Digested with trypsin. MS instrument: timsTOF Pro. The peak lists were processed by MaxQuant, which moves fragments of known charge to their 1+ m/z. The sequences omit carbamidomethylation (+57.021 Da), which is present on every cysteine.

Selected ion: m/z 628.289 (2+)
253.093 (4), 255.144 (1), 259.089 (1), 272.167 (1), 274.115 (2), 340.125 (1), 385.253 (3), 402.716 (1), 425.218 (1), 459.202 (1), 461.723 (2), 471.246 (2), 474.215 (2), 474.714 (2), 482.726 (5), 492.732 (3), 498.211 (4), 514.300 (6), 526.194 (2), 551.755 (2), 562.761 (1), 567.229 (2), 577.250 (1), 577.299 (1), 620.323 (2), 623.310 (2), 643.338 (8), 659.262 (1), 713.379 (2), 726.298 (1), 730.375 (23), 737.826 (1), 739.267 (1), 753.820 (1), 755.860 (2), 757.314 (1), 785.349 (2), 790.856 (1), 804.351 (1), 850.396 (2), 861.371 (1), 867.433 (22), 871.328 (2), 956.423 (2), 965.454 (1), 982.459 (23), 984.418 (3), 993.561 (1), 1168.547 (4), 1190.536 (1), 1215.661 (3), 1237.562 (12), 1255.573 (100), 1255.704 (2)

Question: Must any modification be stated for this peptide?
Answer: No, nothing to report.

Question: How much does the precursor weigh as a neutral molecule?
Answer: 1254.563 Da; that is (m/z − 1.00728) times 2.

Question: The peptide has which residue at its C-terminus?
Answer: Arginine, i.e. R.

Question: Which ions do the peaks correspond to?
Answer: y2 (272.167), y3 (385.253), y4 (514.300), y5 (643.338), y6 (730.375), y7 (867.433), y8 (982.459), y9 (1168.547), b2 (274.115), b4 (526.194), b7 (871.328), b8 (984.418), y2-NH3 (255.144), y7-NH3 (850.396), y7-H2O^2 (425.218), y8-H2O^2 (482.726), a4 (498.211), p (1255.573), int DHS (340.125)

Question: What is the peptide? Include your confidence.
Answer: SWDHSEELPR
Match confidence: 0.99

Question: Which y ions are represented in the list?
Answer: y2, y3, y4, y5, y6, y7, y8 and y9.

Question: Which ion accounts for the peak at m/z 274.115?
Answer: The signal at m/z 274.115 is annotated b2: the first 2 residues (SW), charge 1+.

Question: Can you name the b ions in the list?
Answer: b2, b4, b7 and b8.